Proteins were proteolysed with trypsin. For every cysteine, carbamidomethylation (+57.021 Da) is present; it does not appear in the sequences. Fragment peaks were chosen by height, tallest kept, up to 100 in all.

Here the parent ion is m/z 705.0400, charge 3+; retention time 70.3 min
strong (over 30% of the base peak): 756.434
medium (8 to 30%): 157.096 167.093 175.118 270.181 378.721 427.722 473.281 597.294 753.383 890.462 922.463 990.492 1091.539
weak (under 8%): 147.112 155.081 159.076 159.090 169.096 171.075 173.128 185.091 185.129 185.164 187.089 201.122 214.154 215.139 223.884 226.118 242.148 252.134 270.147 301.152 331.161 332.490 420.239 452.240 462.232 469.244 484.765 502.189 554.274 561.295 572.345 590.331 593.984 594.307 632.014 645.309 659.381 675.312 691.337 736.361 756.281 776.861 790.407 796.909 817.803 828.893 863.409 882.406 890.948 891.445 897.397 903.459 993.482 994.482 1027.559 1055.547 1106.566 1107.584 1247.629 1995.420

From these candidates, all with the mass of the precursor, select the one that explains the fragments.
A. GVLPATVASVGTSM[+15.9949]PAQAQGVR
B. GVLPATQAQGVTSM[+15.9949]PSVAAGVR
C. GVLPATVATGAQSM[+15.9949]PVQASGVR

Option B.

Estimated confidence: 99%
Identified fragments:
175.118: y1
473.281: y5
572.345: y6
659.381: y7
756.434: y8
378.721: y8^2+
903.459: y9
452.240: y9^2+
990.492: y10
1091.539: y11
1247.629: y13
922.463: y19^2+
157.096: b2
270.181: b3
420.239: y9-64^2+
890.462: y19-64^2+
1106.566: b12-17
169.096: internal PA
173.128: internal VT-28
185.091: internal PS
201.122: internal VT
242.148: internal VAA
301.152: internal ATQ
597.294: internal PATQAQ